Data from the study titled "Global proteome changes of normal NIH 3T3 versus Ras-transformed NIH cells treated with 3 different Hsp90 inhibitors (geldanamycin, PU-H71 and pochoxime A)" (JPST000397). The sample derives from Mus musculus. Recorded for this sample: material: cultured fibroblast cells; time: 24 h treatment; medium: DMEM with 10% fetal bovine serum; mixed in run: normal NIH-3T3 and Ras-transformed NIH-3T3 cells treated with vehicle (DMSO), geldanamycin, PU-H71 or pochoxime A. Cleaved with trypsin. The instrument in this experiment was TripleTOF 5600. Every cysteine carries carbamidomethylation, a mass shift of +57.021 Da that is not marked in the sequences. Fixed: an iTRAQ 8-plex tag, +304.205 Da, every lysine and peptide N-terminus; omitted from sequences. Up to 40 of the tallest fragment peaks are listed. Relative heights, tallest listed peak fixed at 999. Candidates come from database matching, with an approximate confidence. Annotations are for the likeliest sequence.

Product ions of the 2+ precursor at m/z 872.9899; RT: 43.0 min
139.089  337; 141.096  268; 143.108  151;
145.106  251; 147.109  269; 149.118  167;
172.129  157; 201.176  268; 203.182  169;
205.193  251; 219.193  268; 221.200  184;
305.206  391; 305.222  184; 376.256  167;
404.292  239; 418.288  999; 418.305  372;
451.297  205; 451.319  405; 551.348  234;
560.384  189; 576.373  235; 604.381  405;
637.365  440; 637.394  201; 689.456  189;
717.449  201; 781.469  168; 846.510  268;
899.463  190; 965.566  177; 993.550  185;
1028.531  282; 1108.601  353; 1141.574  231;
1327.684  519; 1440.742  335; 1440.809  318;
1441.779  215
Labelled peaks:
451.319	y(1) +K
637.394	y(3) +GE
899.463	y(5) +FD
1028.531	y(6) +E
1327.684	y(8) +WI
604.381	b(2) +LW
717.449	b(3) +I
846.510	b(4) +E
1108.601	b(6) +FD
576.373	a(2)
689.456	a(3)
Match: LWIEFDGEK
How sure: 0.99
Modified residues: only the fixed ones
Elemental formula: C68[13C]14H125N17[15N]2O22
Error: -0.3 ppm
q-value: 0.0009
Protein: E3 ubiquitin-protein ligase NEDD4 (Nedd4, P46935)
Species: Mus musculus
Precursor neutral mass: 1743.965 Da
Order taken from the database: F5-D6, G7-E8